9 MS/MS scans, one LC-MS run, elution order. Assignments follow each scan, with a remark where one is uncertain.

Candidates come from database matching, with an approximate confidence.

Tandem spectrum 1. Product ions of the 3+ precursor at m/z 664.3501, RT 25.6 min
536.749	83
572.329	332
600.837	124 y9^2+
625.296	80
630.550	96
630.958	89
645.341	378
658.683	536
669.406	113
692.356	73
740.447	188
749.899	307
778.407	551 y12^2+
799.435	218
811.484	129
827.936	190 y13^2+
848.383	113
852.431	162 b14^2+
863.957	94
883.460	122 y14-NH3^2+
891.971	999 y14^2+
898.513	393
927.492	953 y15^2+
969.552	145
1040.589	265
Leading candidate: HAQVPEEARELEK(+57.02)ELR, 10%; HAQVPE(+57.02)EARELEKELR, 10%; HAQVPEE(+57.02)ARELEKELR, 10%

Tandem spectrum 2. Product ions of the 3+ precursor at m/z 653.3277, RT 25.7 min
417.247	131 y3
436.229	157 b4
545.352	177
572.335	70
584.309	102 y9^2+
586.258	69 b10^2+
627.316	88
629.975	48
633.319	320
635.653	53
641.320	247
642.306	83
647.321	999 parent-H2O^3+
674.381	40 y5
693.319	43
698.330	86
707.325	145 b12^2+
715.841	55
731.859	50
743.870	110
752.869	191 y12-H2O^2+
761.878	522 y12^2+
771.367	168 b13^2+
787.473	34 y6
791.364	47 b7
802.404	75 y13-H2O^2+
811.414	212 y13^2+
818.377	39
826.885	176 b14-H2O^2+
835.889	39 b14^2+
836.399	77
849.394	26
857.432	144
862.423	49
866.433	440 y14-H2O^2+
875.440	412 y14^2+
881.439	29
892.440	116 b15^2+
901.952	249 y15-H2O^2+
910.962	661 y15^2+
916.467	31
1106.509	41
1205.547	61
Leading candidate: HAQVPEEARELEKELR + an aluminium ion in place of three protons (+23.958 Da) (site open), 90%
Protein's organism: Arabidopsis thaliana

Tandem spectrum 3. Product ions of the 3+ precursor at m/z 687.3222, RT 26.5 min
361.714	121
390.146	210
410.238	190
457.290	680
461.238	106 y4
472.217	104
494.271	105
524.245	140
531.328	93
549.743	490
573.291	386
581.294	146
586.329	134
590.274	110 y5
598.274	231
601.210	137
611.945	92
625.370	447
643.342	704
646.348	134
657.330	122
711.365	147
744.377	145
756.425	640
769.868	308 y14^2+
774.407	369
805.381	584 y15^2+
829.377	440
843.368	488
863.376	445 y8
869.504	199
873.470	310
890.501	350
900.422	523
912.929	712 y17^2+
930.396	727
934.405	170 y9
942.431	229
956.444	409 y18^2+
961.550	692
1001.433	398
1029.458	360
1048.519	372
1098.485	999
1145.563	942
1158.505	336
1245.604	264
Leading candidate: FSSQAGRFPFAGSEEDAQK selected as M+1, 90%
Bonds covered: 8 of 18

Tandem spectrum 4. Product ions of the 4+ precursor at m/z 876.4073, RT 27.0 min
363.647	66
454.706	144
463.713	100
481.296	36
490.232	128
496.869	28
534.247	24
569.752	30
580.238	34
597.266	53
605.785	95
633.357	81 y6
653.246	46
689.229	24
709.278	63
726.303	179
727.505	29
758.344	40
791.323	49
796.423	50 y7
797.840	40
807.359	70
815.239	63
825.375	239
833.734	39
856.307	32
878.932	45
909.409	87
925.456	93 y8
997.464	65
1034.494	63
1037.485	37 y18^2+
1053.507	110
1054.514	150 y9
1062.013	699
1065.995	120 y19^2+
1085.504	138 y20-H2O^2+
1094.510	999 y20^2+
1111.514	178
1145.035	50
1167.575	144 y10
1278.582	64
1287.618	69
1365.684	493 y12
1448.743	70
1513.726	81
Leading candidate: MVGENNEVTANVGGGSSSNK(+58.01)M(+15.99)PTLEEYGTNLTK, 35%

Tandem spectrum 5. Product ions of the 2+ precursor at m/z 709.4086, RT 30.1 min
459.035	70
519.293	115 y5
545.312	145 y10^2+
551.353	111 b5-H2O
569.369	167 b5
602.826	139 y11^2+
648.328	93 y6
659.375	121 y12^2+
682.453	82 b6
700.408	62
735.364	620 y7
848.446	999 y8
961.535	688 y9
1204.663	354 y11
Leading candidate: VLDKLLSESGLSR selected as M+1, 99%
Bonds covered: 8 of 12

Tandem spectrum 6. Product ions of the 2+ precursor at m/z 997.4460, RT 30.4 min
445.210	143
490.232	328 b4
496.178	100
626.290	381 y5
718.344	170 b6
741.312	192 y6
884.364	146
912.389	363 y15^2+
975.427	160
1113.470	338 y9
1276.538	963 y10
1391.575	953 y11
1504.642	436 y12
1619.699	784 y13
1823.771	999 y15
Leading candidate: (+57.02)-IGFDLDYDEKDSSYNR, 40%

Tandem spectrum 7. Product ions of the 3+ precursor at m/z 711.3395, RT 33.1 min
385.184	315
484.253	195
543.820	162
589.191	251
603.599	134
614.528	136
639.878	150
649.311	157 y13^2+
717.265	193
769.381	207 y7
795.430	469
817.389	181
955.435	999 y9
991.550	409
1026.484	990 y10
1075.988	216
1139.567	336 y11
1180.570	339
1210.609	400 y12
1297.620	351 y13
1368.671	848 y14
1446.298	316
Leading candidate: TSAMSAAAAASALAGEGTAHMPR selected as M+2, 90%
Bonds covered: 7 of 22

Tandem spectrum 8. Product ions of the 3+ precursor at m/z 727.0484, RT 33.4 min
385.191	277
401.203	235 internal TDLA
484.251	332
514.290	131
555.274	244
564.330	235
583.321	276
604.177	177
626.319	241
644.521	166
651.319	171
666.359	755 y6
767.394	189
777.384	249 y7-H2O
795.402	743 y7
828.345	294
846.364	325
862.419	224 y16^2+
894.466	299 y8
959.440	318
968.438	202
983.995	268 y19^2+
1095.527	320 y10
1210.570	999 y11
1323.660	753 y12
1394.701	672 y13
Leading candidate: VLGSVTDLALDNSVEN(+0.98)GHLPK, 80%

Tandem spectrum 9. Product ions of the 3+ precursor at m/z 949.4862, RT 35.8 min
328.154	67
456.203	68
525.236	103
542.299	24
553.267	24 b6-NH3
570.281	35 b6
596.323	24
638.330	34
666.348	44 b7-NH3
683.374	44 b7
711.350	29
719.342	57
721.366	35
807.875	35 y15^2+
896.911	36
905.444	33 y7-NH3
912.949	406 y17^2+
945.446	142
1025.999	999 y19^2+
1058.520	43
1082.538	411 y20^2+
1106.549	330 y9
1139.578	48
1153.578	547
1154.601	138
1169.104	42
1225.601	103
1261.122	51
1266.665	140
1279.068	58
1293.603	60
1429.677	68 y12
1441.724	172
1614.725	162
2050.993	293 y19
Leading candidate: LNVADGIIPEPLGGAHADPSW(+31.99)TSQQIK, 35%

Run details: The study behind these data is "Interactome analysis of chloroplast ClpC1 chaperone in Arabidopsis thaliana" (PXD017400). The sample material stems from Arabidopsis thaliana. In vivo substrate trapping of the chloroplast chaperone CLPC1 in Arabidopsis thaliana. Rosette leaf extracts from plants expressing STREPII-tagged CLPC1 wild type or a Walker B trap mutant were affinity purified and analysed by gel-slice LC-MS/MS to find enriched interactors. Recorded for this sample: material: rosette leaf, StrepTactin affinity eluate. Digestion enzyme: trypsin. Acquisition was done on Q Exactive.